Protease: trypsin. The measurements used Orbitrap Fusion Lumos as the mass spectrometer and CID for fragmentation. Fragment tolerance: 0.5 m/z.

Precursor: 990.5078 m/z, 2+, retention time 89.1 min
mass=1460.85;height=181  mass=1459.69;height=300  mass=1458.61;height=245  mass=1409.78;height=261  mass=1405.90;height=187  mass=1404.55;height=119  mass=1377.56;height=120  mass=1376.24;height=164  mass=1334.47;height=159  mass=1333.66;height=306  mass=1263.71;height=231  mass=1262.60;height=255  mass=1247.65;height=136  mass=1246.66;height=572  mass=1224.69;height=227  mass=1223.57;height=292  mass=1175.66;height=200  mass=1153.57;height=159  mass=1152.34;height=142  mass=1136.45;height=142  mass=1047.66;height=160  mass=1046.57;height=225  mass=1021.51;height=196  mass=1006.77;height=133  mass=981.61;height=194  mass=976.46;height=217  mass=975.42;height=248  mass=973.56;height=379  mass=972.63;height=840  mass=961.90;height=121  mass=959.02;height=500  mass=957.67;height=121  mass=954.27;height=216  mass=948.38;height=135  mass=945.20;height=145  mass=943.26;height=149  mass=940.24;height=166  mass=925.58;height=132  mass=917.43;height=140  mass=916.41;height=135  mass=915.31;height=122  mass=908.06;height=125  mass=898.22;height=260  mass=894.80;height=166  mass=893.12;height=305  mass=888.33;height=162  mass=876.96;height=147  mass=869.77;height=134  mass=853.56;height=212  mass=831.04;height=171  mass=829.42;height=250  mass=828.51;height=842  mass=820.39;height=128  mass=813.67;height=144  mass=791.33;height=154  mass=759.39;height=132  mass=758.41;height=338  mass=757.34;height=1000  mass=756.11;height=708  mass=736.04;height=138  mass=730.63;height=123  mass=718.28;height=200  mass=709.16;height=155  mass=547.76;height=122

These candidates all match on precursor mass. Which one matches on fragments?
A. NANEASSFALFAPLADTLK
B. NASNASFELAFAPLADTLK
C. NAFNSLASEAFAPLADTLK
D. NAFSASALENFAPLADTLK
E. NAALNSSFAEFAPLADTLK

NAFNSLASEAFAPLADTLK, listed as C.

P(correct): 99%
Fragment ions:
- y(7), 757.34
- y(8), 828.51
- y(7) isotope, 758.41
- y(13), 1333.66
- b(12), 1223.57
- y(12), 1262.60
- y(8) isotope, 829.42
- y(9), 975.42
- y(12) isotope, 1263.71
- b(12) isotope, 1224.69
- y(10), 1046.57
- b(7), 718.28
- y(11), 1175.66
- precursor-H2O^2+, 981.61
- y(10) isotope, 1047.66
- y(13) isotope, 1334.47
- b(9)-H2O, 916.41